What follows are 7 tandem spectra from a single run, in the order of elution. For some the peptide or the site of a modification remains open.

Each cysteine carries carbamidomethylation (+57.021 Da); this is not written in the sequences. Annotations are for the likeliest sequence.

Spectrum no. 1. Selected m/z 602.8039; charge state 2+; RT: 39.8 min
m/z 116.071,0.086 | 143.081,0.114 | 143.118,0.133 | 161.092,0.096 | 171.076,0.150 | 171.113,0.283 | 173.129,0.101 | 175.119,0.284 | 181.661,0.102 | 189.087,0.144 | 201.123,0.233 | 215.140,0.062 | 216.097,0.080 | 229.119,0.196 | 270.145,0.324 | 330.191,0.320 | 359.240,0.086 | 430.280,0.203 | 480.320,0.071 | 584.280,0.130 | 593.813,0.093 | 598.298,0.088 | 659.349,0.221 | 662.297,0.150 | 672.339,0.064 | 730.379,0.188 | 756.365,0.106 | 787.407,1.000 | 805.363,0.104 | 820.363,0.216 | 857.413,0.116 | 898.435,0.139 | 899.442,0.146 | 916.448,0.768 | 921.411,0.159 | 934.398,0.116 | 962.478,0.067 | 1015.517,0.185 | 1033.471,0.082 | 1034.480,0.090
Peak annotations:
175.12: y1
662.30: y5
820.36: y7
921.41: y8
171.11: b2
787.41: b8
916.45: b9
598.30: y5-CH4SO
756.37: y7-CH4SO
857.41: y8-CH4SO
898.44: b9-H2O
143.12: a2
215.14: internal LT
899.44: b9-H2O iso1
ID: VALTGTPM(+15.99)ENR (prob. 0.95)
Likely co-fragmented peptide: STVEGANDALAR [z=2] - b2 189.09, y3 359.24, y4 430.28, y6 659.35, y10 1015.52

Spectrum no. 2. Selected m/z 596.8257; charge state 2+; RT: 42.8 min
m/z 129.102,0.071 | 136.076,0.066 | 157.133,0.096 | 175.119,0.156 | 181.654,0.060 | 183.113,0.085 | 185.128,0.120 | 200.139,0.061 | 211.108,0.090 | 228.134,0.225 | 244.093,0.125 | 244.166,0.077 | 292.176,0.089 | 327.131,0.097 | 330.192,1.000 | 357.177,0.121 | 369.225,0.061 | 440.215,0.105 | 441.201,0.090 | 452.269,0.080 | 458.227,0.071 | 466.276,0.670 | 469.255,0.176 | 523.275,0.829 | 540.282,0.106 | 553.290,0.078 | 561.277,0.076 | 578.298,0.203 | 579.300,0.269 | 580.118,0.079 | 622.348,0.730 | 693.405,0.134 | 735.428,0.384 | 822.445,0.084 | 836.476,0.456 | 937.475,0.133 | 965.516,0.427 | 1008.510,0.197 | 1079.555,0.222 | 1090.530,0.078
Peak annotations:
175.12: y1
523.28: y5
622.35: y6
735.43: y7
836.48: y8
965.52: y9
1079.56: y10
540.28: y10^2
228.13: b2
357.18: b3
458.23: b4
211.11: b2-NH3
440.22: b4-H2O
441.20: b4-NH3
200.14: a2
244.09: internal NE
ID: INETLVGGPHR (prob. 0.99)

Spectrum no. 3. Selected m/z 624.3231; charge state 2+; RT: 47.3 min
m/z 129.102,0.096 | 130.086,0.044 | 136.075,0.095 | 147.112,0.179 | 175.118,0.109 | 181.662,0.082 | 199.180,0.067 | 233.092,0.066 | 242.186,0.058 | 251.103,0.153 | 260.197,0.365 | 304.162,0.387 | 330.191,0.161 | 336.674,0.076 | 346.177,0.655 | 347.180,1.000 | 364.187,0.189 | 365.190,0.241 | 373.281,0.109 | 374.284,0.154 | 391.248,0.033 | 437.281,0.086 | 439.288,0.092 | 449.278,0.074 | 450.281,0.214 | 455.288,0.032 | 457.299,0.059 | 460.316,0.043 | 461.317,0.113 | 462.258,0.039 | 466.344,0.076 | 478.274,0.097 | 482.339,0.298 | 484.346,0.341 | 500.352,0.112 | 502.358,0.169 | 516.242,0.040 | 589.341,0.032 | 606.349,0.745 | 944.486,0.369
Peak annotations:
175.12: y1
304.16: y2
516.24: y4
336.67: y5^2
944.49: b8
136.08: Imm-Y
ID: LAYLDRPDER (prob. 0.90)

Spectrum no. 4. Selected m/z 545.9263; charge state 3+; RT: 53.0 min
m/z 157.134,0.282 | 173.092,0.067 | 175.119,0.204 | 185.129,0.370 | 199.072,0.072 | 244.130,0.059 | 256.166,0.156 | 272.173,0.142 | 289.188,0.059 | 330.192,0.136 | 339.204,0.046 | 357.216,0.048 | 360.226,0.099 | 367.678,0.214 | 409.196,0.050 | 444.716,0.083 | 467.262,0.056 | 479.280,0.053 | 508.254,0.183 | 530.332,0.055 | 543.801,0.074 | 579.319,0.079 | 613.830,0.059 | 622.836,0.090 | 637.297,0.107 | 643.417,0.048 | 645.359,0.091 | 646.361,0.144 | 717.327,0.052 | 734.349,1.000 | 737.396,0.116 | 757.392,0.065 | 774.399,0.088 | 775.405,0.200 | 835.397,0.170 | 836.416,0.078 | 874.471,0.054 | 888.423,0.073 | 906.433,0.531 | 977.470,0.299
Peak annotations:
175.12: y1
479.28: y8^2
543.80: y9^2
579.32: y10^2
622.84: y11^2
613.83: y11-H2O^2
ID: EDM(+15.99)SAELVRDEVAR (prob. 0.90)
Likely co-fragmented peptide: IAATPEFADR [z=2] - b2 185.13, b3 256.17, b4 357.22, y4 508.25, y5 637.30, y6 734.35, y7 835.40, y8 906.43, y9 977.47

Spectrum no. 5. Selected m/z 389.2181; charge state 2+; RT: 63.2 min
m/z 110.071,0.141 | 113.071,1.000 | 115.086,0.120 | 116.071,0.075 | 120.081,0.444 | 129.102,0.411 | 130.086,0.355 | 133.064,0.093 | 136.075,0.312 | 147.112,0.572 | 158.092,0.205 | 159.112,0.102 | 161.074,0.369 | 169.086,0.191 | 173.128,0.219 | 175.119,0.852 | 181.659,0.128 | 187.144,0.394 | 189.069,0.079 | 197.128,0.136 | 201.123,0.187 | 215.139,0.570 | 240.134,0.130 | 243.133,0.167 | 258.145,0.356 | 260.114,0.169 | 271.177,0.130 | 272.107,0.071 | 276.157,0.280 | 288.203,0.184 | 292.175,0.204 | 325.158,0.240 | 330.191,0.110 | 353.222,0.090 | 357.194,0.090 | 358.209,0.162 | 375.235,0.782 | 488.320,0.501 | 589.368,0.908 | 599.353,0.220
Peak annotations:
175.12: y1
288.20: y2
375.24: y3
488.32: y4
589.37: y5
189.07: b2
158.09: y1-NH3
271.18: y2-NH3
358.21: y3-NH3
272.11: b3-H2O
161.07: a2
ID: GMTLSLR (prob. 0.98)

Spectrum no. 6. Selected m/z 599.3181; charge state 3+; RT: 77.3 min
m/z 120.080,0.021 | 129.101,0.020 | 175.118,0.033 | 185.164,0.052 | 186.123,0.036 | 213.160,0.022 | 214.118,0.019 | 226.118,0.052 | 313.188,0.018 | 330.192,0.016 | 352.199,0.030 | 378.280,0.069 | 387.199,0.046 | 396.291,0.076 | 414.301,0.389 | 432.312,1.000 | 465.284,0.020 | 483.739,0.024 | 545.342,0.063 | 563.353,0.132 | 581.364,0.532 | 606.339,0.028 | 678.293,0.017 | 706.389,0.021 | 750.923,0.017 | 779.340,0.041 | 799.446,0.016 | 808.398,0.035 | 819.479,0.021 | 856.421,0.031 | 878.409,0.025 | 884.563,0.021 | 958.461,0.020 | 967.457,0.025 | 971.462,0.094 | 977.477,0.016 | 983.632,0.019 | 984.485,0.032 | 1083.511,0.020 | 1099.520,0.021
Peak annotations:
678.29: y5
779.34: y6
878.41: y7
977.48: y8
352.20: b3
465.28: b4
706.39: b7
819.48: b8
129.10: y1-H2O
ID: LTHIPSGIVVTCQNEK (prob. 0.90)

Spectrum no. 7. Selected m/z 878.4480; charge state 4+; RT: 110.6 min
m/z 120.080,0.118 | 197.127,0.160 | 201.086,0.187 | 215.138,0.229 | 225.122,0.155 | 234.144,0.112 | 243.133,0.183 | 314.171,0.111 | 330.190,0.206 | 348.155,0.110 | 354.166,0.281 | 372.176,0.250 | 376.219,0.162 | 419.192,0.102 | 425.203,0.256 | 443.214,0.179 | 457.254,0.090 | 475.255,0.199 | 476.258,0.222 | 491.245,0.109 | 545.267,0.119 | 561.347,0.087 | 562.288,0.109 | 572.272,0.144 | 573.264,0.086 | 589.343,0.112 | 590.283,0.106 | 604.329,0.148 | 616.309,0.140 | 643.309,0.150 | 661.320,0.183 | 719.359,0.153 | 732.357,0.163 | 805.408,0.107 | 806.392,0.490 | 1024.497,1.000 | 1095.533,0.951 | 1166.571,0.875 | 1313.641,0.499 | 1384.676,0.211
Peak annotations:
805.41: b7
443.21: b8-NH3^2
732.36: b14-NH3^2
120.08: Imm-F
ID: KFLDDSVPLSSGSFGDATGFTVQDGQLVVALPDK (prob. 0.60)
Likely co-fragmented peptide: ELEAFAAFASDLDAASK [z=2] - y2 234.14, b2 243.13, b3 372.18, y4 376.22, y5 491.25, b5 590.28, y6 604.33, b6 661.32, y7 719.36, y8 806.39, y10 1024.50, y11 1095.53, y12 1166.57, y13 1313.64, y14 1384.68

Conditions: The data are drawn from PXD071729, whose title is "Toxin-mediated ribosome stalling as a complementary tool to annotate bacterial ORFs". Sample organism: Mycobacterium tuberculosis H37Rv. Digestion protease: trypsin. The peptides were measured on Orbitrap Eclipse.